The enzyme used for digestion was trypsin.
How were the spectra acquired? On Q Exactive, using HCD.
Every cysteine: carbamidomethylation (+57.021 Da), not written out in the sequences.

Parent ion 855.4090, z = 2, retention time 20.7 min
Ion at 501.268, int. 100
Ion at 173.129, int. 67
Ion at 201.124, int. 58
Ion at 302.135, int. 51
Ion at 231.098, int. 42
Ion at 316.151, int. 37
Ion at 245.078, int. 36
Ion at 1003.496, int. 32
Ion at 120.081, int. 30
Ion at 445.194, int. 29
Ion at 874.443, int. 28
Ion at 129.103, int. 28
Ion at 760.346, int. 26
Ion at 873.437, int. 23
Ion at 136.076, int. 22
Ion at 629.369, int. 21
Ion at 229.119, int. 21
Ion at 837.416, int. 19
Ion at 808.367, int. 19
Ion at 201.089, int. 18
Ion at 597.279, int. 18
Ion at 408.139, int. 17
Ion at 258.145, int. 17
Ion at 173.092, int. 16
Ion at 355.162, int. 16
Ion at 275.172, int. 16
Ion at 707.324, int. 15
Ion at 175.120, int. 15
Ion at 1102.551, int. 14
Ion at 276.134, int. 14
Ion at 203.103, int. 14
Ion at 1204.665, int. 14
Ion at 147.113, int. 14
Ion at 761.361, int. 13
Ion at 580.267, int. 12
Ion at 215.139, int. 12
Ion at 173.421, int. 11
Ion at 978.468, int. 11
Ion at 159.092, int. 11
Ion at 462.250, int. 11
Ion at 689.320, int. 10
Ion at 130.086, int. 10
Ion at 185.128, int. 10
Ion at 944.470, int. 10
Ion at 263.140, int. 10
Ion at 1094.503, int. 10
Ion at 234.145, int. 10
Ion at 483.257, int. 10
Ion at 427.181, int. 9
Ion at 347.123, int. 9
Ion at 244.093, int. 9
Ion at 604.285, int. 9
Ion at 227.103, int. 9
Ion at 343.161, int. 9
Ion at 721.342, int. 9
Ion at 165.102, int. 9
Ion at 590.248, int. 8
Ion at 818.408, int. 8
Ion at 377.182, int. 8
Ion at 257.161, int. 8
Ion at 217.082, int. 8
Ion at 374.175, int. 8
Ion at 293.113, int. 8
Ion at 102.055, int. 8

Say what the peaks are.
147.11: y1 +K | 275.17: y2 +Q | 501.27: y4 +PE | 629.37: y5 +K | 874.44: y7 +NM | 1003.50: y8 +E | 1102.55: y9 +V | 201.12: b2 +SL | 316.15: b3 +D | 445.19: b4 +E | 707.32: b6 +YV | 129.10: y1-H2O | 130.09: y1-NH3 | 257.16: y2-H2O | 258.15: y2-NH3 | 483.26: y4-H2O | 427.18: b4-H2O | 590.25: b5-H2O | 689.32: b6-H2O | 173.13: a2 | 217.08: int(DE-CO) | 227.10: int(PE) | 229.12: int(LD) | 244.09: int(EN) | 245.08: int(DE) | 263.14: int(YV) | 293.11: int(EY) | 343.16: int(VEN) | 355.16: int(PEQ) | 408.14: int(DEY) | 102.06: immonium E | 136.08: immonium Y

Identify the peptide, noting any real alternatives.
SLDEYVENMKPEQK 99%

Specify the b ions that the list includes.
b2, b3, b4 and b6.

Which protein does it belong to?
Heat shock protein 90-6, mitochondrial (HSP90-6, F4JFN3), residues 542 to 555; number of other genes with the same peptide: 4.

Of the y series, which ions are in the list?
y1, y2, y4, y5, y7, y8 and y9.